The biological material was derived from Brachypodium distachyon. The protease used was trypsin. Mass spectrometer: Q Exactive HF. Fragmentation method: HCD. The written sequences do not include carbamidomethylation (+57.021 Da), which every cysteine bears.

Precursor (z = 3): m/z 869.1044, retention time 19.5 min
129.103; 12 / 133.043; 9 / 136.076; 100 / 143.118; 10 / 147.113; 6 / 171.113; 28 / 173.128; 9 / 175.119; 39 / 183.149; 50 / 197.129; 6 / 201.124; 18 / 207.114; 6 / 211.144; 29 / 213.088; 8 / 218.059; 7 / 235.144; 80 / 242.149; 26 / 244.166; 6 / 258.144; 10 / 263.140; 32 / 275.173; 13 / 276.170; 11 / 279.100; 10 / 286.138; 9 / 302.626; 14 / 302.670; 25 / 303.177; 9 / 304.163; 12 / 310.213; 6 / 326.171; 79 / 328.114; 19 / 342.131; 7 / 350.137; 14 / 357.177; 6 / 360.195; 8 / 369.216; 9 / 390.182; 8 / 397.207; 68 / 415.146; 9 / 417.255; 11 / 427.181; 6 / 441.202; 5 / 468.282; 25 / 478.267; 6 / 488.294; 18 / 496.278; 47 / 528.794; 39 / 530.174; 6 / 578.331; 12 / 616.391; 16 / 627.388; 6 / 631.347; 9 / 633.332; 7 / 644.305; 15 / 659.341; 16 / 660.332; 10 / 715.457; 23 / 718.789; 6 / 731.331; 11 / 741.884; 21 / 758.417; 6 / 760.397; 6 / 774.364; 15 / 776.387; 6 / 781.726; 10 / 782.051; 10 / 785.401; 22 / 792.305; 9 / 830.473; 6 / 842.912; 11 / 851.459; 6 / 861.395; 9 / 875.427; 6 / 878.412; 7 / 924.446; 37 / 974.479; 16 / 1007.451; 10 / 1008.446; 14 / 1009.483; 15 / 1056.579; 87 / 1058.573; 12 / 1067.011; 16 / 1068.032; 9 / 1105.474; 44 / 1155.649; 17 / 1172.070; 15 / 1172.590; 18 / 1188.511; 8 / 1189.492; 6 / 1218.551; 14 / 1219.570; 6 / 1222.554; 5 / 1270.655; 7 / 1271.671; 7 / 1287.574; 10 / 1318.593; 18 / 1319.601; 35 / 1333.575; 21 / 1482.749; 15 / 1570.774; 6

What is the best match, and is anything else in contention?
VYPLDAVYDSPDDVPEDVKANKR (very strong)

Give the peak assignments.
y1 175.119
y3 417.255
y4 488.294
y5 616.391
y6 715.457
y7 830.473
y9 1056.579
y9 2+ 528.794
y10 1155.649
y10 2+ 578.331
y13 1482.749
y13 2+ 741.884
y14 2+ 785.401
y15 2+ 842.912
y16 2+ 924.446
y18 2+ 1009.483
y19 2+ 1067.011
y21 2+ 1172.070
y21 3+ 781.726
b2 263.140
b3 360.195
b6 659.341
b7 758.417
y14-H2O 2+ 776.387
a2 235.144
a6 631.347
int DAV 286.138
int PLD 326.171
int PDD 328.114
int PED 342.131
int PLDA 397.207
int DSPD 415.146
int PDDV 427.181
int PLDAV 496.278
imm(Y) 136.076